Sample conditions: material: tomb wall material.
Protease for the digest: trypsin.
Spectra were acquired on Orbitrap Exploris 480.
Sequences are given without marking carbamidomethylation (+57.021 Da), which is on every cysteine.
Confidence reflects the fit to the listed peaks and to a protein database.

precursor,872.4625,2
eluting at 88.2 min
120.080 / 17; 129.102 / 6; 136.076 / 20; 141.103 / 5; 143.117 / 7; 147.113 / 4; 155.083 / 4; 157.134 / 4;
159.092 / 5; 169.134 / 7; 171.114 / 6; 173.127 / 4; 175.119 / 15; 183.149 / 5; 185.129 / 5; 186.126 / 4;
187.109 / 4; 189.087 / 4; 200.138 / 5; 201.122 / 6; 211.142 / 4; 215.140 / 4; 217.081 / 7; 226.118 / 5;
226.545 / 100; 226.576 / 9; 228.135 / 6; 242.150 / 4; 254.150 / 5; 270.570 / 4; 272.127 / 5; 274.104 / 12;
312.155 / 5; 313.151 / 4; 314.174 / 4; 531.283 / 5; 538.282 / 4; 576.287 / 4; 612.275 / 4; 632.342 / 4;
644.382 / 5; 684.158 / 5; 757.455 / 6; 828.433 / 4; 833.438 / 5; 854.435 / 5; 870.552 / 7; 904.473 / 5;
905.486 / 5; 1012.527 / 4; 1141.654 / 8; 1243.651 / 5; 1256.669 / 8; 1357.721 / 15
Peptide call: SEGLTDGDVLLLENIR (prob. 0.99)
Precursor error: +3.1 ppm; Cleavages seen: 10 of 15; Observed mass: 1742.910 Da
Matched peaks:
120.080 / 17 <?>; 129.102 / 6 <?>; 136.076 / 20 <?>; 141.103 / 5 <?>; 143.117 / 7 <?>; 147.113 / 4 <?>; 155.083 / 4 <?>; 157.134 / 4 <?>;
159.092 / 5 <?>; 169.134 / 7 <?>; 171.114 / 6 <?>; 173.127 / 4 <?>; 175.119 / 15 <y1>; 183.149 / 5 <?>; 185.129 / 5 <?>; 186.126 / 4 <?>;
187.109 / 4 <?>; 189.087 / 4 <a2>; 200.138 / 5 <?>; 201.122 / 6 <?>; 211.142 / 4 <?>; 215.140 / 4 <?>; 217.081 / 7 <b2>; 226.118 / 5 <?>;
226.545 / 100 <?>; 226.576 / 9 <?>; 228.135 / 6 <?>; 242.150 / 4 <?>; 254.150 / 5 <?>; 270.570 / 4 <?>; 272.127 / 5 <?>; 274.104 / 12 <b3>;
312.155 / 5 <?>; 313.151 / 4 <?>; 314.174 / 4 <?>; 531.283 / 5 <y4>; 538.282 / 4 <?>; 576.287 / 4 <?>; 612.275 / 4 <?>; 632.342 / 4 <?>;
644.382 / 5 <y5>; 684.158 / 5 <?>; 757.455 / 6 <y6>; 828.433 / 4 <?>; 833.438 / 5 <?>; 854.435 / 5 <?>; 870.552 / 7 <y7>; 904.473 / 5 <?>;
905.486 / 5 <?>; 1012.527 / 4 <?>; 1141.654 / 8 <y10>; 1243.651 / 5 <?>; 1256.669 / 8 <y11>; 1357.721 / 15 <y12>